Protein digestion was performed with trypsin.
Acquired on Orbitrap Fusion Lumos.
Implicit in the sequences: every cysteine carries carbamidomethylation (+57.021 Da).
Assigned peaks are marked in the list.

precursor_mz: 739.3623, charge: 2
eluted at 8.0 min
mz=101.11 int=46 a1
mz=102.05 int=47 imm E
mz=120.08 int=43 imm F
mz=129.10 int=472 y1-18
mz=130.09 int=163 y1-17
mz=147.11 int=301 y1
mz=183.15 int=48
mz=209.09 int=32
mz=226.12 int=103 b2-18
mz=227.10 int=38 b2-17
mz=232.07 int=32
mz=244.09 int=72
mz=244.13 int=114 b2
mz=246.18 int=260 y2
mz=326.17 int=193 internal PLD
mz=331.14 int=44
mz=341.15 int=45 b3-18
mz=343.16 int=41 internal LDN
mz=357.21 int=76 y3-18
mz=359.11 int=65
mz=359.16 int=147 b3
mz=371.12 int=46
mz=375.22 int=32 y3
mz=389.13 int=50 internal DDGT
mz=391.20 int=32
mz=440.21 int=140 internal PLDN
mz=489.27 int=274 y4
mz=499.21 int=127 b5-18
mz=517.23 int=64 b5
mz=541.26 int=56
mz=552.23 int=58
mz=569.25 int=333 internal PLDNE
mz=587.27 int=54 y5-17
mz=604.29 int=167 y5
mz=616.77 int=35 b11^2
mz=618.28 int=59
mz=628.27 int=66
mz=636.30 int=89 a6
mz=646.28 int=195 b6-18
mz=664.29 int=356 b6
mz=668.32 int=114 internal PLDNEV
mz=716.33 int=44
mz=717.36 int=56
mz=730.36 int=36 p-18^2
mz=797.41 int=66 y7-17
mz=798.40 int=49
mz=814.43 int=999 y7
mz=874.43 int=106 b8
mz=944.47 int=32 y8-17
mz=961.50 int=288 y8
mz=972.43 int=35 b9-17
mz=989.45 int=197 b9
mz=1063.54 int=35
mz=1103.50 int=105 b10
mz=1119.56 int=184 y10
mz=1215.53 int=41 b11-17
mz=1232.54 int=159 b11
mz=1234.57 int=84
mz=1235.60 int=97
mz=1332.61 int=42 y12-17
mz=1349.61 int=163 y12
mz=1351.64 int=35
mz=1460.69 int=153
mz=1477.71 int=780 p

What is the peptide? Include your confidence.
KDDGTFPLDNEVK [high, 99%]